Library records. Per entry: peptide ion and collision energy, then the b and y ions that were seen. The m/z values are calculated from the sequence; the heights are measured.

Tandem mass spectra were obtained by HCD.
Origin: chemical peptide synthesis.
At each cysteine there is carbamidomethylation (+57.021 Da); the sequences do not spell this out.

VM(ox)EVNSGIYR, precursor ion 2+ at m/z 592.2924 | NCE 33
937.474 | 100 y8
709.363 | 61 y6
808.431 | 42 y7
247.111 | 32 b2
376.154 | 26 b3
595.320 | 18 y5
175.119 | 14 y1
508.288 | 10 y4
338.182 | 8 y2
542.758 | 6 y9^2
475.222 | 4 b4
1084.509 | 4 y9
451.266 | 2 y3

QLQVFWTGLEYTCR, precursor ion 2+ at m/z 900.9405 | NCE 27
1332.604 | 100 y10
1185.536 | 88 y9
999.456 | 72 y8
898.409 | 59 y7
370.208 | 39 b3
1431.673 | 37 y11
1559.731 | 23 y12
242.150 | 21 b2
469.277 | 20 b4
728.303 | 17 y5
599.261 | 10 y4
841.387 | 10 y6
436.197 | 9 y3
616.345 | 9 b5
335.150 | 5 y2
802.425 | 5 b6
780.369 | 4 y12^2
175.119 | 3 y1
903.472 | 3 b7
593.271 | 2 y9^2
666.806 | 2 y10^2

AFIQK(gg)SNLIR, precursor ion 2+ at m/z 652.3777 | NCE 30
972.559 | 100 y7
844.500 | 85 y6
602.362 | 72 y5
219.113 | 64 b2
543.325 | 61 y8^2
1085.643 | 43 y8
175.119 | 28 y1
486.783 | 21 y7^2
288.203 | 20 y2
515.330 | 17 y4
332.197 | 14 b3
616.859 | 11 y9^2
401.287 | 6 y3
702.393 | 6 b5
422.754 | 5 y6^2